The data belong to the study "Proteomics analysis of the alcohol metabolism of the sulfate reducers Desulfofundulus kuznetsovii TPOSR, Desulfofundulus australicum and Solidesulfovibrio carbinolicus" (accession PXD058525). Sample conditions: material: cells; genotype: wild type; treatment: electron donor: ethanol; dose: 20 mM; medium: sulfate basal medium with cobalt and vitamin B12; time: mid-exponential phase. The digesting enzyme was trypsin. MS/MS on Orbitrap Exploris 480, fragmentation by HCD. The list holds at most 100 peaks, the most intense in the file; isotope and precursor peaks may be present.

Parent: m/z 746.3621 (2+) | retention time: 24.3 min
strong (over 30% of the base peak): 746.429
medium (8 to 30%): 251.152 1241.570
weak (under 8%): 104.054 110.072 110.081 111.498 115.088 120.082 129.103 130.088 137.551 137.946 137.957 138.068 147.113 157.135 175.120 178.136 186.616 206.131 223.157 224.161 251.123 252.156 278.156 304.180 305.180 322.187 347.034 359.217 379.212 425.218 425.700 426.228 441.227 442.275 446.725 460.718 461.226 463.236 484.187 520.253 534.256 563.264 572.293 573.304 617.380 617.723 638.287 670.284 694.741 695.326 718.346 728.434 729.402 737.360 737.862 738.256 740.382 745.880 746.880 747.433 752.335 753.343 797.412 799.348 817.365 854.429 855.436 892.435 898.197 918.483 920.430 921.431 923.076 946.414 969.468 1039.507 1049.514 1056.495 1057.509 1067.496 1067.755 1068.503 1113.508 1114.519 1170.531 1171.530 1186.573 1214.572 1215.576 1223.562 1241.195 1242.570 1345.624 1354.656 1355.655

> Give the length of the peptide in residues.
15 amino acid residues.

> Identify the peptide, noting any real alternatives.
- HLAGGSDGGPAFFMK (confidence 0.99)

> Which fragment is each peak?
104.054 imm(M) | 110.072 imm(H) | 120.082 imm(F) | 129.103 y1-H2O | 130.088 y1-NH3 | 147.113 y1 | 223.157 a2 | 224.161 a2 iso1 | 251.152 b2 | 252.156 b2 iso1 | 278.156 y2 | 304.180 b3-H2O | 305.180 b3-H2O iso1 | 322.187 b3 | 379.212 b4 | 425.218 y3 | 460.718 b11(2+) | 463.236 int(PAFF) | 534.256 b12(2+) | 572.293 y4 | 638.287 b7 | 737.360 precursor-H2O(2+) | 737.862 precursor-H2O(2+) iso1 | 740.382 y6 | 752.335 b9 | 753.343 b9 iso1 | 797.412 y7 | 854.429 y8 | 855.436 y8 iso1 | 892.435 a11 | 920.430 b11 | 921.431 b11 iso1 | 969.468 y9 | 1039.507 a12 | 1056.495 y10 | 1067.496 b12 | 1068.503 b12 iso1 | 1113.508 y11 | 1114.519 y11 iso1 | 1170.531 y12 | 1171.530 y12 iso1 | 1186.573 a13 | 1214.572 b13 | 1215.576 b13 iso1 | 1223.562 y13-H2O | 1241.570 y13 | 1242.570 y13 iso1 | 1345.624 b14 | 1354.656 y14 | 1355.655 y14 iso1

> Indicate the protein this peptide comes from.
WD40 repeat domain-containing protein (C3Y92_08120, A0A4P6HKN5, Solidesulfovibrio carbinolicus), residues 323 to 337.

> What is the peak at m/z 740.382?
m/z 740.382 is labelled y6, which refers to the last 6 residues (PAFFMK), charge 1+.